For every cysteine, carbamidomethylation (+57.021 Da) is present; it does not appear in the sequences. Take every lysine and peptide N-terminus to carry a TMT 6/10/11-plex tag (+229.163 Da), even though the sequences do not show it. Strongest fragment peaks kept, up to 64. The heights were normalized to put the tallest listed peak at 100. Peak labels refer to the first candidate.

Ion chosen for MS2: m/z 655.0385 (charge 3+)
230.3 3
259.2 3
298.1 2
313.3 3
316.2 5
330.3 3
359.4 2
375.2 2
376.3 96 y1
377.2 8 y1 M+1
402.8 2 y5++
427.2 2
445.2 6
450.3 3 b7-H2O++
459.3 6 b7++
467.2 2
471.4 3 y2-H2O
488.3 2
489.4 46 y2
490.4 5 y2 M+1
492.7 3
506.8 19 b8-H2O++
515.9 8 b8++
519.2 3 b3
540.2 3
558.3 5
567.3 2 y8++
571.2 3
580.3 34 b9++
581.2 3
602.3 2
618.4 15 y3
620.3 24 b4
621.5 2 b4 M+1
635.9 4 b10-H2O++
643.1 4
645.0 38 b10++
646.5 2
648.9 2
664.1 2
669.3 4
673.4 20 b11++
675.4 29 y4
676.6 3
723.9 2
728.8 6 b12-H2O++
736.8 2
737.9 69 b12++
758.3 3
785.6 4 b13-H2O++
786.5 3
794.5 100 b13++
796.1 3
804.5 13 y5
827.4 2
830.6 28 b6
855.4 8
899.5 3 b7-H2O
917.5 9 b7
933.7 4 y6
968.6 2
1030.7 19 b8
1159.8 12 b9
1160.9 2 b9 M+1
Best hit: TTSTPISLEEGELK
Match confidence: near certain, 99%
Could also be: none
Modifications: only the fixed ones; Bond coverage: 10 of 13; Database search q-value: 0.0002; Observed mass: 1962.094 Da; Stretches of unproven order: T1-S3, P5-I6

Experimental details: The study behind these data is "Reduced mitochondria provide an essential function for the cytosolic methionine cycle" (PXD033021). Source species: Paratrimastix pyriformis. Experimental condition: material: cells; tmt channels: differential centrifugation subcellular fractions (LOPIT). Proteolytic enzyme: trypsin. MS instrument: Orbitrap Fusion | fragmentation: CID. Fragment tolerance: 0.5 m/z.